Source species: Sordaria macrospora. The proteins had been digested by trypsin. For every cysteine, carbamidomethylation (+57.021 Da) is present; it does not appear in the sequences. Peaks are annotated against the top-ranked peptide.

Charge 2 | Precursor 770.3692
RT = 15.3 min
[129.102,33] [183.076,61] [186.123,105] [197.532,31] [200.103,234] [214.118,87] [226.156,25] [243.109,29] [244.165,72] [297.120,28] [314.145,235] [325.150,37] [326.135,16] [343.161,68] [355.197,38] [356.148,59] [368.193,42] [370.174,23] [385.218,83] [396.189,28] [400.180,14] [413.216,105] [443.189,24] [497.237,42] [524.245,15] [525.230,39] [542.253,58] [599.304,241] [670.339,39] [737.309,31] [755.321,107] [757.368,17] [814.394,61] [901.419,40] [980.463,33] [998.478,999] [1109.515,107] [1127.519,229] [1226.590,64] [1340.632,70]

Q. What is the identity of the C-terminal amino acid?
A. Lysine, written K.

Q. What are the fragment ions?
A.
| m/z | ion |
|---|---|
| 244.165 | y2 |
| 599.304 | y5 |
| 670.339 | y6 |
| 757.368 | y7 |
| 814.394 | y8 |
| 901.419 | y9 |
| 998.478 | y10 |
| 1127.519 | y11 |
| 1226.590 | y12 |
| 1340.632 | y13 |
| 200.103 | b2 |
| 314.145 | b3 |
| 413.216 | b4 |
| 542.253 | b5 |
| 129.102 | y1-18 |
| 226.156 | y2-18 |
| 355.197 | y3-18 |
| 980.463 | y10-18 |
| 1109.515 | y11-18 |
| 183.076 | b2-17 |
| 297.120 | b3-17 |
| 396.189 | b4-17 |
| 524.245 | b5-18 |
| 525.230 | b5-17 |
| 385.218 | a4 |
| 186.123 | internal NV-28 |
| 214.118 | internal NV |
| 243.109 | internal QN |
| 325.150 | internal NVE-18 |
| 343.161 | internal NVE |
| 356.148 | internal PEE |
| 400.180 | internal PSGSA |
| 497.237 | internal PSGSAP |

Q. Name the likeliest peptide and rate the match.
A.
* AQNVEPSGSAPEEPK | 0.99

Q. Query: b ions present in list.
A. b2, b3, b4 and b5.

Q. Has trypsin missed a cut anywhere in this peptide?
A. Count: 0.

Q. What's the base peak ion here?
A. m/z 998.478 is assigned as y10, that is, the last 10 residues (PSGSAPEEPK), charge 1+.

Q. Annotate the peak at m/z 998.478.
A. The peak at m/z 998.478 is the ion y10, which here means the last 10 residues (PSGSAPEEPK), charge 1+.